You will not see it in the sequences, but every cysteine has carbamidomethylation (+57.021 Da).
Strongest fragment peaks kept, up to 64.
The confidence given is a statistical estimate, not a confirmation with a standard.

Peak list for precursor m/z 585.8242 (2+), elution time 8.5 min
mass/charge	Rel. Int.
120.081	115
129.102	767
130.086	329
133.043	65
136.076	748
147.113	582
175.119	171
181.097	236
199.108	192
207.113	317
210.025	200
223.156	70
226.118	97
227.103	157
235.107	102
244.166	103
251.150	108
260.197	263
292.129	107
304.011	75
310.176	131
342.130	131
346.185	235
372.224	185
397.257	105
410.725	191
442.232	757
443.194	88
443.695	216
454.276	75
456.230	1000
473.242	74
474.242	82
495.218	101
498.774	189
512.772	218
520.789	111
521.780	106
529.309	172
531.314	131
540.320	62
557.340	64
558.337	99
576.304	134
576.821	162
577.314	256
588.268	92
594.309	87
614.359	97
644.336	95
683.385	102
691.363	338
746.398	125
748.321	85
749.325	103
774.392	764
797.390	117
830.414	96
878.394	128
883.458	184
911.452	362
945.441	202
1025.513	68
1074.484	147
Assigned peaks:
* 147.11 = y1 +K
* 260.20 = y2 +L
* 397.26 = y3 +H
* 557.34 = b5
* 614.36 = b6 +G
* 774.39 = b7 +C
* 911.45 = b8 +H
* 456.23 = b8++
* 512.77 = b9++ +L
* 129.10 = y1-H2O
* 130.09 = y1-NH3
* 797.39 = y7-NH3
* 746.40 = a7
* 883.46 = a8
* 576.82 = precursor-H2O++
* 577.31 = precursor-NH3++
* 223.16 = HL-CO internal
* 251.15 = HL internal
* 133.04 = imm C(cam)
Peptide: RLSSLGCHLK
Confidence: 0.99
Alternative assignments: n/a
Elemental formula: C49H87N17O14S
Monoisotopic mass: 1169.6339 Da
Matched intensity: 43%
Backbone bonds with an ion: 5 of 9

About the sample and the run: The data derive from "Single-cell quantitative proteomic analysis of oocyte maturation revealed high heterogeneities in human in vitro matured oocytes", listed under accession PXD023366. Species sampled: Homo sapiens. Proteolysis was carried out with trypsin. The peptide ions were fragmented by HCD; the mass spectrometer was Q Exactive HF.